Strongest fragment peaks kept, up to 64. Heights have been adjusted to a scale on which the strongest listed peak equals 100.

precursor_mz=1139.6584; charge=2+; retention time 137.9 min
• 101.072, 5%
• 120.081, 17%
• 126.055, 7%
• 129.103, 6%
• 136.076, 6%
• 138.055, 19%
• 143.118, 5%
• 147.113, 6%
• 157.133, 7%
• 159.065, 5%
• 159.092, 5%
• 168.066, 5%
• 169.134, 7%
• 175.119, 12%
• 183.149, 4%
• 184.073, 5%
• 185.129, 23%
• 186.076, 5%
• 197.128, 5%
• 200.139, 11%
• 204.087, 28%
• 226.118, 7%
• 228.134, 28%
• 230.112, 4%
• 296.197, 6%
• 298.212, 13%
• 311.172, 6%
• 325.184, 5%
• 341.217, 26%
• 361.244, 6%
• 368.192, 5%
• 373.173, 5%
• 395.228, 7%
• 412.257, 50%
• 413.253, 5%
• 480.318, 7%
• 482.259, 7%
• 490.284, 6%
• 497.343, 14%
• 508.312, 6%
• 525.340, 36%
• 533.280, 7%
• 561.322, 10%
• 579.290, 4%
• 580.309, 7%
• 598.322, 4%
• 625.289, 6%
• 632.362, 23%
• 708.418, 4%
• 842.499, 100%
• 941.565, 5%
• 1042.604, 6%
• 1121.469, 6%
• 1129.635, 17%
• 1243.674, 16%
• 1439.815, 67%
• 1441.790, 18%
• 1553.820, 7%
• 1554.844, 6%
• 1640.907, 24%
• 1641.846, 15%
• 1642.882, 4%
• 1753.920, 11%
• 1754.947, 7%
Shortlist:
1) ALLNIISNPVNSTVPIAAETLK - secure
Mods: none
Monoisotopic mass: 2277.2944 Da
Precursor error: +3.4 ppm
Explained intensity: 68%
Bonds covered: 16 of 21
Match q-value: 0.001
Protein match: Malate dehydrogenase (D9Q98_004174, A0A9D4TRC9)
Order taken from the database: A1-L2, S7-N8, P9-V10, P15-I16, T20-L21
Labelled peaks: 129.103: y1-H2O; 147.113: y1; 157.133: a2; 169.134: int PV-CO; 185.129: b2; 197.128: int PV; 200.139: int LN-CO; 228.134: int LN; 298.212: b3; 311.172: int NPV; 341.217: int LLN; 361.244: y3; 373.173: int AAET; 395.228: b4-NH3; 412.257: b4; 482.259: int PIAAE; 490.284: y4; 497.343: a5; 508.312: b5-NH3; 525.340: b5; 561.322: y5; 598.322: int PVNSTV; 632.362: y6; 708.418: b7-NH3; 842.499: y8; 941.565: y9; 1042.604: y10; 1129.635: y11; 1243.674: y12; 1439.815: y14; 1640.907: y16

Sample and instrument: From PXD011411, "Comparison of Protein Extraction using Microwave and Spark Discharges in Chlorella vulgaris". In terms of species, the sample is from Chlorella vulgaris. Sample conditions: material: whole cells; treatment: spark discharge; extract: pellet; time: directly processed. Protein cleavage by trypsin. Data were collected with HCD fragmentation on Q Exactive.